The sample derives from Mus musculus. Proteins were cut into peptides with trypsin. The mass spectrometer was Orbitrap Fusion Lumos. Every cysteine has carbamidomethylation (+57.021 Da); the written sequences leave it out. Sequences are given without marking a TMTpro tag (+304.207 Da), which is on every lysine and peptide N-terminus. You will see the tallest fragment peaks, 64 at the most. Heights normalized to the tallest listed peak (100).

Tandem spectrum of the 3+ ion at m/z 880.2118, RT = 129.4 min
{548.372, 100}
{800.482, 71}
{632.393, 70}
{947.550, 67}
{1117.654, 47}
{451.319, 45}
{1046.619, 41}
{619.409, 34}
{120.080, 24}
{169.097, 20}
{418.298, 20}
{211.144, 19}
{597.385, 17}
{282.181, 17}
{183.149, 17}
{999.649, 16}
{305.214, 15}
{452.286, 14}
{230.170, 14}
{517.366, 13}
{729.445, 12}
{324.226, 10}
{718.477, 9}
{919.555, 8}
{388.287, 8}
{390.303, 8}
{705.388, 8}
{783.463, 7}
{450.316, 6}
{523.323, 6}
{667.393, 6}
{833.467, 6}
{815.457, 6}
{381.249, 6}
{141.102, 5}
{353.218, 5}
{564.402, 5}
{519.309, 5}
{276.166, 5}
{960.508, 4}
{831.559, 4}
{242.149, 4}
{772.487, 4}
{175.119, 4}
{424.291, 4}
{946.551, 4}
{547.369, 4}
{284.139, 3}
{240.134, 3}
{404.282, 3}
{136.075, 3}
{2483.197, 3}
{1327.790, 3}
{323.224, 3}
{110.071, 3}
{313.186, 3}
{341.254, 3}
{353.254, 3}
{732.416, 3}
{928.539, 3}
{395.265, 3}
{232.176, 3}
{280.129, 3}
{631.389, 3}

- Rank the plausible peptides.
  1. IVDPAFVAPLLQAPALVAPK (99%)

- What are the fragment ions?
  548.372 (y2), 800.482 (b5), 632.393 (b3), 947.550 (b6), 1117.654 (b8), 451.319 (y1), 1046.619 (b7), 619.409 (y3), 120.080 (immonium F), 169.097 (int. PA), 418.298 (b1), 211.144 (int. PL), 282.181 (int. APL), 183.149 (int. PL-CO), 999.649 (y7), 305.214 (intact tag), 452.286 (int. PLLQ), 517.366 (b2), 729.445 (b4), 324.226 (int. PLL), 718.477 (y4), 919.555 (a6), 390.303 (a1), 523.323 (int. PLLQA), 381.249 (int. VAPL), 141.102 (int. PA-CO), 353.218 (int. APAL), 831.559 (y5), 242.149 (int. LQ), 772.487 (a5), 240.134 (int. APA), 1327.790 (b10), 313.186 (int. LQA), 395.265 (int. APLL)